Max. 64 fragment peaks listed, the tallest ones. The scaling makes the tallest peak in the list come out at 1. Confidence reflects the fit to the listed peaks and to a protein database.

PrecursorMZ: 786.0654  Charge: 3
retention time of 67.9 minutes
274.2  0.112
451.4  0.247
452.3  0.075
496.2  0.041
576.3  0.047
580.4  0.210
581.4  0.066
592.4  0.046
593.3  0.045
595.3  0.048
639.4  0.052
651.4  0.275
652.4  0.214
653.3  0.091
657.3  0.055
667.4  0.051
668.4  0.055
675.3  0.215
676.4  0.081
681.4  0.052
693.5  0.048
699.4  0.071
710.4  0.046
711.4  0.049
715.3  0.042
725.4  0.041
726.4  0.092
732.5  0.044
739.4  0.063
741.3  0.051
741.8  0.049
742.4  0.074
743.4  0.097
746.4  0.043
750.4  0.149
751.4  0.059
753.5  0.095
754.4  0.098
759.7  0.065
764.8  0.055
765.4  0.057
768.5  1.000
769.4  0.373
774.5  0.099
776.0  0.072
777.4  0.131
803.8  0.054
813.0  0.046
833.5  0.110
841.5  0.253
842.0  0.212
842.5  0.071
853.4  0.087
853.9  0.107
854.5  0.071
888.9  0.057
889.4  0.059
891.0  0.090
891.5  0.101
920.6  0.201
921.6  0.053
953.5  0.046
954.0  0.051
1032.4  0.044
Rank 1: SSSSQVVGPVQEEEYVAEK(+304.21) - firm
Mods: a TMTpro tag on K19
Calculated monoisotopic mass: 2355.1766 Da
Share of listed intensity explained: 30%
Bond coverage: 7 of 18
Protein: A-kinase anchor protein 1, mitochondrial (AKAP1, Q92667)
Position in protein: 248-266
Protein's organism: Homo sapiens
Peak assignments:
| m/z | ion |
|---|---|
| 651.4 | y(3) |
| 841.5 | y(12)^2 |
| 451.4 | y(1) |
| 675.3 | b(7) |
| 580.4 | y(2) |
| 750.4 | y(4) |
| 891.0 | y(13)^2 |
| 853.4 | b(16)^2 |
| 676.4 | b(7) M+1 |
| 452.3 | y(1) M+1 |
| 581.4 | y(2) M+1 |
| 751.4 | y(4) M+1 |
| 888.9 | b(17)^2 |
| 657.3 | b(7)-18 |
| 576.3 | b(6) |
| 953.5 | b(18)^2 |
| 813.0 | y(11)^2 |

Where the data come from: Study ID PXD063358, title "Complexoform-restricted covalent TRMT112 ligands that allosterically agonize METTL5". Sample origin: Homo sapiens. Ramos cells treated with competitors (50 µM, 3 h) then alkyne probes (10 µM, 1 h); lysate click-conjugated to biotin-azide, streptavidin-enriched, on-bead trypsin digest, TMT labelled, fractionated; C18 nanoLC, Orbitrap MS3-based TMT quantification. Protein cleavage by trypsin. Fragmentation was carried out by CID. Fragment m/z values are accurate only to about 0.5.